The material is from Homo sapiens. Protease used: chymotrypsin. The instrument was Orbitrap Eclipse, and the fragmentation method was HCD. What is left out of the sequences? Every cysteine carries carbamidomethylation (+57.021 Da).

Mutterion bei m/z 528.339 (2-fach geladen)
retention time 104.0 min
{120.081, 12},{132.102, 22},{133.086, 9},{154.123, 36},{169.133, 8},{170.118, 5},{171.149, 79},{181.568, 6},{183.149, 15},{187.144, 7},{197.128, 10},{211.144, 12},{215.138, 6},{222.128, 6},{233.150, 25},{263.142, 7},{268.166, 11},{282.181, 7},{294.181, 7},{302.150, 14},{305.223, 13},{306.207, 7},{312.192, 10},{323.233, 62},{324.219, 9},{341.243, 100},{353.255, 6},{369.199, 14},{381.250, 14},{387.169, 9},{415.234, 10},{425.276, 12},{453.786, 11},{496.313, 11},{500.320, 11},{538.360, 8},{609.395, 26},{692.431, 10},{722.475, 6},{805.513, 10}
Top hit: LPTLIALTTL [99%]
PTMs: none; Elemental formula: C50H90N10O14; Calculated monoisotopic mass: 1054.6638 Da; Intensity explained: 26%; Cleavages seen: 8 of 9; Precursor neutral mass: 1054.663 Da
Marked peaks:
{120.081, 12} (n/a),{132.102, 22} (y1),{133.086, 9} (n/a),{154.123, 36} (n/a),{169.133, 8} (n/a),{170.118, 5} (n/a),{171.149, 79} (n/a),{181.568, 6} (n/a),{183.149, 15} (a2),{187.144, 7} (n/a),{197.128, 10} (n/a),{211.144, 12} (b2),{215.138, 6} (y2-H2O),{222.128, 6} (n/a),{233.150, 25} (y2),{263.142, 7} (n/a),{268.166, 11} (n/a),{282.181, 7} (n/a),{294.181, 7} (b3-H2O),{302.150, 14} (n/a),{305.223, 13} (n/a),{306.207, 7} (n/a),{312.192, 10} (b3),{323.233, 62} (n/a),{324.219, 9} (n/a),{341.243, 100} (n/a),{353.255, 6} (n/a),{369.199, 14} (n/a),{381.250, 14} (n/a),{387.169, 9} (n/a),{415.234, 10} (n/a),{425.276, 12} (b4),{453.786, 11} (n/a),{496.313, 11} (int. PTLIA),{500.320, 11} (n/a),{538.360, 8} (b5),{609.395, 26} (b6),{692.431, 10} (n/a),{722.475, 6} (b7),{805.513, 10} (b8-H2O)